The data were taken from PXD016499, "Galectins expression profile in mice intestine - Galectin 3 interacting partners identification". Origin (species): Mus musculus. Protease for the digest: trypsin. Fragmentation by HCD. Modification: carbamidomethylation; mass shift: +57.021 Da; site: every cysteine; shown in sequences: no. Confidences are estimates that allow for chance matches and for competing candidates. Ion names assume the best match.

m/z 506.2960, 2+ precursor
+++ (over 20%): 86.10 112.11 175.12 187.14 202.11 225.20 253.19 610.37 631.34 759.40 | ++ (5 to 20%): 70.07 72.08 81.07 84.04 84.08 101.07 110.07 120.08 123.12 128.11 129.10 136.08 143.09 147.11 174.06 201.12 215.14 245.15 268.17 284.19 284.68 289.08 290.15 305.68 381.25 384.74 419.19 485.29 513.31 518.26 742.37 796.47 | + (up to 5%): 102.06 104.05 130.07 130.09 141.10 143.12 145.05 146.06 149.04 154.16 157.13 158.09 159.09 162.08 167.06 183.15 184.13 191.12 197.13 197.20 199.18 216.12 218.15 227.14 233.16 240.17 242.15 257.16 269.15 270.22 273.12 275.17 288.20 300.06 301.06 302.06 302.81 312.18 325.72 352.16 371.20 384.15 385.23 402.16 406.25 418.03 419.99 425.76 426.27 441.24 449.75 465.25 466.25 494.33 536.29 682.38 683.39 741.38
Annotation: y1 175.12 | y2 290.15 | y3 419.19 | y4 518.26 | y5 631.34 | y6 759.40 | b2 253.19 | b3 381.25 | b4 494.33 | y1-NH3 158.09 | y2-NH3 273.12 | y3-NH3 402.16 | y6-H2O 741.38 | y6-NH3 742.37 | y6-H2O^2 371.20 | a1 112.11 | a2 225.20 | int(LQ) 242.15 | imm(V) 72.08 | imm(E-H2O) 84.04 | imm(L/I) 86.10 | imm(Q) 101.07 | imm(E) 102.06
Likeliest peptide: [+26.0157]-LLQLVEDR
Match confidence: highly likely
Also possible: none
Calculated monoisotopic mass: 1010.5760 Da
Explained intensity: 52%
Backbone bonds with an ion: 6 of 7
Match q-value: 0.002
From protein: Probable ATP-dependent RNA helicase DDX5 (Ddx5, Q61656)
Organism: Mus musculus
Observed mass: 1010.577 Da